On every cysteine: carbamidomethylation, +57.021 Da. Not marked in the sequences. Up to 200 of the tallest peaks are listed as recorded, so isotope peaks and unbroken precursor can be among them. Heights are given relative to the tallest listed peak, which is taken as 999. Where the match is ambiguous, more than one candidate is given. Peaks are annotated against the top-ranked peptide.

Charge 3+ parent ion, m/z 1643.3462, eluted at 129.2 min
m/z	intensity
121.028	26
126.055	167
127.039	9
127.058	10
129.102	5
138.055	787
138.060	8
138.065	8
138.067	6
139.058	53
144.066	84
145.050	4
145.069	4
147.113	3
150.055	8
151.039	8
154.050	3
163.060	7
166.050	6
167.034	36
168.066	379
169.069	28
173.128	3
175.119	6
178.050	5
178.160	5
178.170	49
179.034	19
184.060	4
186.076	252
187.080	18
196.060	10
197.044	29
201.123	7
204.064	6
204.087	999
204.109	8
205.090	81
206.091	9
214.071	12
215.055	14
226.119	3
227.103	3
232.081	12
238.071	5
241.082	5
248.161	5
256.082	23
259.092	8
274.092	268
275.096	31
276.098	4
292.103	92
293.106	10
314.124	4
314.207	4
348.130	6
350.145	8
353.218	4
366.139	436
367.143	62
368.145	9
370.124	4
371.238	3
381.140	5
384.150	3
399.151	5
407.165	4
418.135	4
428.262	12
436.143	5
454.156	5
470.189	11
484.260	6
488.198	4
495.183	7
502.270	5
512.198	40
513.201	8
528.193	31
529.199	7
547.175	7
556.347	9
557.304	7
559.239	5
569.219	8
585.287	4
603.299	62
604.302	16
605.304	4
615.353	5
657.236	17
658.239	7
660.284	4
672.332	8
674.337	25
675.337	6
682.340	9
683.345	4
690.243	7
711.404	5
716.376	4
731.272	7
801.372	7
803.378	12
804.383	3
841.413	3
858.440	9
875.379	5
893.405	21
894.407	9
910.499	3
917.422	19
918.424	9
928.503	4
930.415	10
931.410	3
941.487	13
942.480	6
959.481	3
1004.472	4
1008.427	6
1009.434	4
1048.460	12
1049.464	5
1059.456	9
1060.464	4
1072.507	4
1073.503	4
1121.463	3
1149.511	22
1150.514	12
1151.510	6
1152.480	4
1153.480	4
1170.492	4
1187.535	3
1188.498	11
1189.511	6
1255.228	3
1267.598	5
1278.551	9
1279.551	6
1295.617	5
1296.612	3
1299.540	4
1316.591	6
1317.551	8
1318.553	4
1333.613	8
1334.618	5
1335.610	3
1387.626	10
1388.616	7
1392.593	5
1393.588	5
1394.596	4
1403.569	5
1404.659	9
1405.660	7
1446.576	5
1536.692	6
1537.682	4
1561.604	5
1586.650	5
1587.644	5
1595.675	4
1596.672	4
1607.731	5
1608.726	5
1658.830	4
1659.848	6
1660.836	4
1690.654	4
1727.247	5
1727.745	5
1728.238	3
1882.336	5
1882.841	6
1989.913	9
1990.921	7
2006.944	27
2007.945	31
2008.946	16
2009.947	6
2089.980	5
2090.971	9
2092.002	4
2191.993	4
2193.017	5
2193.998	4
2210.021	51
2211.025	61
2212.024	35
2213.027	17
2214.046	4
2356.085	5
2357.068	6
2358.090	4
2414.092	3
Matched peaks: 603.299 = y5+, 674.337 = y6+, 803.378 = y7+, 917.422 = y8+, 1048.460 = y9+, 1149.511 = y10+, 129.102 = y1-H2O+, 138.055 = HexNAc fragment, 144.066 = HexNAc fragment, 168.066 = HexNAc-2H2O, 186.076 = HexNAc-H2O, 204.087 = HexNAc, 274.092 = NeuAc-H2O, 292.103 = NeuAc, 366.139 = HexHexNAc, 512.198 = HexHexNAcFuc, 528.193 = Hex2HexNAc, 657.236 = HexHexNAcNeuAc, 2006.944 = Y0+, 2210.021 = Y1+, 173.128 = internal IS-CO, 201.123 = internal IS, 227.103 = internal PE, 241.082 = internal EE-H2O, 259.092 = internal EE, 145.069 = HexNAc fragment isotope, 169.069 = HexNAc-2H2O isotope, 187.080 = HexNAc-H2O isotope, 205.090 = HexNAc isotope, 206.091 = HexNAc 2nd isotope, 275.096 = NeuAc-H2O isotope, 276.098 = NeuAc-H2O 2nd isotope, 293.106 = NeuAc isotope, 367.143 = HexHexNAc isotope, 368.145 = HexHexNAc 2nd isotope, 513.201 = HexHexNAcFuc isotope, 529.199 = Hex2HexNAc isotope, 604.302 = y5+ isotope, 605.304 = y5+ 2nd isotope, 658.239 = HexHexNAcNeuAc isotope, 675.337 = y6+ isotope, 804.383 = y7+ isotope, 918.424 = y8+ isotope, 1049.464 = y9+ isotope, 1150.514 = y10+ isotope, 1151.510 = y10+ 2nd isotope, 2007.945 = Y0+ isotope, 2008.946 = Y0+ 2nd isotope, 2009.947 = Y0+ 3rd isotope, 2211.025 = Y1+ isotope, 2212.024 = Y1+ 2nd isotope, 2213.027 = Y1+ 3rd isotope
Putative peptide: AVISMLN[+2919.0419]ETMNEAPEETK isolated at M+2 (very likely)
Mods: an N-glycan of composition HexNAc6Hex6Fuc1NeuAc2 on N7
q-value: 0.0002
From protein: Excitatory amino acid transporter 2 (Slc1a2, P43006)
Species: Mus musculus
Precursor neutral mass: 4927.017 Da (M+2 peak)

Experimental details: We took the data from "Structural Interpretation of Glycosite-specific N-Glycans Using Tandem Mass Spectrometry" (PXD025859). Sample details: organism: Mus musculus; material: brain; treatment: untreated; extract: C18 desalting, MAX then HILIC glycopeptide enrichment. Enzymatic digestion was performed using trypsin. Fragmentation: HCD; instrument: Orbitrap Fusion Lumos.